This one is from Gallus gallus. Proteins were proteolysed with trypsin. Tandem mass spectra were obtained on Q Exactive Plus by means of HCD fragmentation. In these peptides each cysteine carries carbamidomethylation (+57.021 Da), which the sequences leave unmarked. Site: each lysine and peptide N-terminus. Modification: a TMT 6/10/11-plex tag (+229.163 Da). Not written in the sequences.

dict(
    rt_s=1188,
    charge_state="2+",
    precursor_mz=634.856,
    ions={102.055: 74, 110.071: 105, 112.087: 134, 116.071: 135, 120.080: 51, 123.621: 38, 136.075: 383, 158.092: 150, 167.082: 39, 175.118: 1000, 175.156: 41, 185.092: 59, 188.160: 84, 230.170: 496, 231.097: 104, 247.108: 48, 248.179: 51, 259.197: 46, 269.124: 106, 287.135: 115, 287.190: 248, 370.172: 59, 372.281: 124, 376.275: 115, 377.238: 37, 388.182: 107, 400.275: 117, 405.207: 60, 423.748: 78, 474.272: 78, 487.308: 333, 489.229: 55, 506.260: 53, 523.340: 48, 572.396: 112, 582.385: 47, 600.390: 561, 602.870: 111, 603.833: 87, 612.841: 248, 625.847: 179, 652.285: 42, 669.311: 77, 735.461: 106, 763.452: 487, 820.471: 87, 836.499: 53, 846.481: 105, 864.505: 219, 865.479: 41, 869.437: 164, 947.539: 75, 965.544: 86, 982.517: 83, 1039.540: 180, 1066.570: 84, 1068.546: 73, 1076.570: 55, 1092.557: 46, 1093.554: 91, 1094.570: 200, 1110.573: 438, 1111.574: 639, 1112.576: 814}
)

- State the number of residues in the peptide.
  The peptide is 9 residues long.

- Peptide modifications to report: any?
  No, none.

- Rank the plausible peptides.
  - GLSLYTTER	99%

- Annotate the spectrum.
  y1 (175.12) | b4 (600.39) | tag ion (230.17) | b5 (763.45) | immonium Y (136.08) | b3 (487.31) | b1 (287.19) | b6 (864.51) | parent-H2O^2+ (625.85) | y7 (869.44) | y1-NH3 (158.09) | immonium R-NH3 (112.09) | a2 (372.28) | b2 (400.28) | y2-NH3 (287.14) | a4 (572.40) | y3-NH3 (388.18) | a5 (735.46) | b6-H2O (846.48) | internal TE (231.10) | b7 (965.54) | y8 (982.52) | y5 (669.31) | b7-H2O (947.54) | immonium E (102.06) | y3 (405.21) | y4-NH3 (489.23) | b8-H2O (1076.57) | y4 (506.26) | b4-H2O (582.39) | a1 (259.20) | y5-NH3 (652.29)

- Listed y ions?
  y1, y3, y4, y5, y7 and y8.

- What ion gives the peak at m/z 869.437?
  The signal at m/z 869.437 corresponds to y7, namely the last 7 residues (SLYTTER), charge 1+.